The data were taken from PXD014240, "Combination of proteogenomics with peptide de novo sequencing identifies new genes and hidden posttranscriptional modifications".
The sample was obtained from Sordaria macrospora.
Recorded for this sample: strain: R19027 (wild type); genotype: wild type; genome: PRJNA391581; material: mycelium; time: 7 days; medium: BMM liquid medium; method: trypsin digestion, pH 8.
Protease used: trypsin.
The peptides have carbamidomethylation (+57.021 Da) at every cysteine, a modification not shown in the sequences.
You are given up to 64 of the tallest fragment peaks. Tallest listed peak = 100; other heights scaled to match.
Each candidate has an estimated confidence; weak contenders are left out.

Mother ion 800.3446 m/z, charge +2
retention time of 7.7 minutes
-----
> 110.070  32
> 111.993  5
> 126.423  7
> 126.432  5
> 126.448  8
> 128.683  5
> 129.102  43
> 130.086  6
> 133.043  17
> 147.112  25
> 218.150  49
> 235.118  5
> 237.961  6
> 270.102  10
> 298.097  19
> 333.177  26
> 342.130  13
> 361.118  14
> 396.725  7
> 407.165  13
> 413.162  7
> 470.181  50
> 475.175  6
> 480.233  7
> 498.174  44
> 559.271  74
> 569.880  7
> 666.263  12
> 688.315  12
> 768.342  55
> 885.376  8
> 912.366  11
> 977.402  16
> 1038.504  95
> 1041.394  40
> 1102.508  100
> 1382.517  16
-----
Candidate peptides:
  AECHPAM[Oxidation]VEPEDAK | high
Modified residues: oxidation on M7
Elemental formula: C65H102N18O25S2
Theoretical neutral mass: 1598.6705 Da
Mass error: +2.6 ppm
Intensity explained: 89%
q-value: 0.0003
Organism: Sordaria macrospora
Neutral mass: 1598.675 Da
Cleavage: one end was not made by the enzyme
Interpreted peaks: 110.070 = immonium H; 129.102 = y_1-H2O; 130.086 = y_1-NH3; 133.043 = immonium C(cam); 147.112 = y_1; 218.150 = y_2; 235.118 = internal-HP; 270.102 = internal-CH-CO; 298.097 = internal-CH; 333.177 = y_3; 342.130 = internal-PED; 361.118 = b_3; 413.162 = internal-PEDA; 470.181 = a_4; 498.174 = b_4; 559.271 = y_5; 666.263 = b_6; 688.315 = y_6; 768.342 = precursor-CH4SO 2+; 912.366 = b_8; 1038.504 = y_10-CH4SO; 1041.394 = b_9; 1102.508 = y_10; 1382.517 = b_12